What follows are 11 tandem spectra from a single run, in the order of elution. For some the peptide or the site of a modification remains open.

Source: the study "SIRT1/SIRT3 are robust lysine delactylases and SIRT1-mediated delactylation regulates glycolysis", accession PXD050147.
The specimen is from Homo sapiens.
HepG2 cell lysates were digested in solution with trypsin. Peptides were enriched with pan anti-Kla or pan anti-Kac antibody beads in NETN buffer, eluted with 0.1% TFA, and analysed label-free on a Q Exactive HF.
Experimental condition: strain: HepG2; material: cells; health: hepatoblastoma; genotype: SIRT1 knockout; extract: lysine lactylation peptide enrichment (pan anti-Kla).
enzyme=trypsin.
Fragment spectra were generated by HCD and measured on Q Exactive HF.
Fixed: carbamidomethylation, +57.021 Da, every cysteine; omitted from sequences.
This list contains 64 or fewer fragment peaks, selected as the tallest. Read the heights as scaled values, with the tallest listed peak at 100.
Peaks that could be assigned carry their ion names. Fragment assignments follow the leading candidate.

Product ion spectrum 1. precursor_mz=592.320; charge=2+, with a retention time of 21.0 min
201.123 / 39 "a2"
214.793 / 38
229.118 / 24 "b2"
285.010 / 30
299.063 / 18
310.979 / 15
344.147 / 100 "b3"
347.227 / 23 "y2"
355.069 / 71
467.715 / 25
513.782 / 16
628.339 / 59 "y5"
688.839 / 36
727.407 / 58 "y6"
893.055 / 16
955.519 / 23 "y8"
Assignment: IDDIVSGHK[Lactyl]K (75%)

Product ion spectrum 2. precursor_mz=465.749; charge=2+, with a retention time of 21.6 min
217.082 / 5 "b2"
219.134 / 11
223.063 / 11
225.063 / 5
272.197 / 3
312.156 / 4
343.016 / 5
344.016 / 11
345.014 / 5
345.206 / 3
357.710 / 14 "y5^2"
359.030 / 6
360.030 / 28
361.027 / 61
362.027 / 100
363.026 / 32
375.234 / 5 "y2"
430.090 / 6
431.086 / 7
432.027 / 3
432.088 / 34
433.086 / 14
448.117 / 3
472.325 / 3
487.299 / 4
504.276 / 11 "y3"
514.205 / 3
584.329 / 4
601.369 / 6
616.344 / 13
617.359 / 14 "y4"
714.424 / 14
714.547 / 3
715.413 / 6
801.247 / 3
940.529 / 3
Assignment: TDPLEK[Lactyl]R (40%)

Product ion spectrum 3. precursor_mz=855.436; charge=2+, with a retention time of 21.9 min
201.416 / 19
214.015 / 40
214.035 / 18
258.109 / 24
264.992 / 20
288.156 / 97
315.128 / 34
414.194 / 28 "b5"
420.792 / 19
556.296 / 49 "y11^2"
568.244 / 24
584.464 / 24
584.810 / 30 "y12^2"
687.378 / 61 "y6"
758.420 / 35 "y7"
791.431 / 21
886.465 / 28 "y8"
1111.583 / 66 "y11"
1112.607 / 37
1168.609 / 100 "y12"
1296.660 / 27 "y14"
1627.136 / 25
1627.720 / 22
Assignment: GEVGAGAGPGAQAGPSAK[Lactyl]R (40%)

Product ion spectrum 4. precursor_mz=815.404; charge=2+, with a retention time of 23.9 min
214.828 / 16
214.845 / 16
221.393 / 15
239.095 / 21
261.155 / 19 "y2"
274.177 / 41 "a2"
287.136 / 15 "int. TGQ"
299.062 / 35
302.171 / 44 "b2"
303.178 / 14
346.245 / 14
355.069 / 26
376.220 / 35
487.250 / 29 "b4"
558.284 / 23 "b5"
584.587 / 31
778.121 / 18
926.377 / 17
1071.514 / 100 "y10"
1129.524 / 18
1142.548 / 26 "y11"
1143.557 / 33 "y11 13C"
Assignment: K[Lactyl]TGQAPGYSYTAANK as its M+1 isotope (40%)

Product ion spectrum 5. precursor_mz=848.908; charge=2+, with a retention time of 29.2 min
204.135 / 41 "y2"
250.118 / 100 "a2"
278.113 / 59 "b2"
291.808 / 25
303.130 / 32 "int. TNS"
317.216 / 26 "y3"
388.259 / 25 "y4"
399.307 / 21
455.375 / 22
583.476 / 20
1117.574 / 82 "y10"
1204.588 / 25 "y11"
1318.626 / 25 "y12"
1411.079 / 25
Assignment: NYTNSPEESSK[Lactyl]ALGK (85%)

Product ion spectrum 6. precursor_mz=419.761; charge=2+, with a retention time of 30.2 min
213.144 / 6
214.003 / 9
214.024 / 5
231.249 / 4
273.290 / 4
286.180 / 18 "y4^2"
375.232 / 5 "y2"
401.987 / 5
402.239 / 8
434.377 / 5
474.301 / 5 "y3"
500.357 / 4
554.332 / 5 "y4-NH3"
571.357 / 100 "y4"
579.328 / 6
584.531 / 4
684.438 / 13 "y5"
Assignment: GPLPVK[Lactyl]R (75%)

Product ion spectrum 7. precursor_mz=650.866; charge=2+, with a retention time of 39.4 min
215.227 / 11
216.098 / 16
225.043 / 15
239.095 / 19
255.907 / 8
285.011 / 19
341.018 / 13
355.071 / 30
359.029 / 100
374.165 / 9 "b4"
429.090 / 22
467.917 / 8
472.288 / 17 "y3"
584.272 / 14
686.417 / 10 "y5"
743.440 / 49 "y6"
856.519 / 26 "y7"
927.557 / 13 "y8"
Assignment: ASSQALGTIPK[Lactyl]R (40%)

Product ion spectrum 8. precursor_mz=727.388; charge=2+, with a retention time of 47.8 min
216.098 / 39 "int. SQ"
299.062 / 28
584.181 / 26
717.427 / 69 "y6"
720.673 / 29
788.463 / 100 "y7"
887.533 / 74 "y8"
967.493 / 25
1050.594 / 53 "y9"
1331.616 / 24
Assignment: TSSQYVASAIAK[Lactyl]R (35%)

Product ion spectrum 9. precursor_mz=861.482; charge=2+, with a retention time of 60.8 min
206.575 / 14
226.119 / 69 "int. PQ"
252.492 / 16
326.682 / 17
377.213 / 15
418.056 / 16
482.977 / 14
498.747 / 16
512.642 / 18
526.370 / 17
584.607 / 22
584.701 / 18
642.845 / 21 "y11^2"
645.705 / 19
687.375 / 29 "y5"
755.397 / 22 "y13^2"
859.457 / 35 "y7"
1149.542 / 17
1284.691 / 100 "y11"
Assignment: VLPQPTNLATPNTK[Lactyl]R (35%)

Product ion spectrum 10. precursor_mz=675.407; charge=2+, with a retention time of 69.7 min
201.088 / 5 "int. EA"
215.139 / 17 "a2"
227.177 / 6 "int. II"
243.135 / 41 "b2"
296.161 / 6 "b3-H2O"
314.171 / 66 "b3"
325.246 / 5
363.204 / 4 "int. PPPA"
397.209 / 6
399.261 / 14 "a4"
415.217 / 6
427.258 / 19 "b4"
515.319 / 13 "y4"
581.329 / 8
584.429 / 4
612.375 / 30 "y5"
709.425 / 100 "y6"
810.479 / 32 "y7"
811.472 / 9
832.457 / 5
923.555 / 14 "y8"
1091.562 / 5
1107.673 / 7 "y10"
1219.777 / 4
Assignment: LEAIITPPPAK[Lactyl]K (70%)

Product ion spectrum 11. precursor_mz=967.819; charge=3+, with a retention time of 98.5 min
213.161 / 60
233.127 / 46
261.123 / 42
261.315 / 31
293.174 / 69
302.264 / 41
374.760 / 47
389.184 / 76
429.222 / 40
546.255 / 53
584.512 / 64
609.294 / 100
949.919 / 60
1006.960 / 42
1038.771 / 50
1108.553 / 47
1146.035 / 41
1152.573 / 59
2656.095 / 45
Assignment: unidentified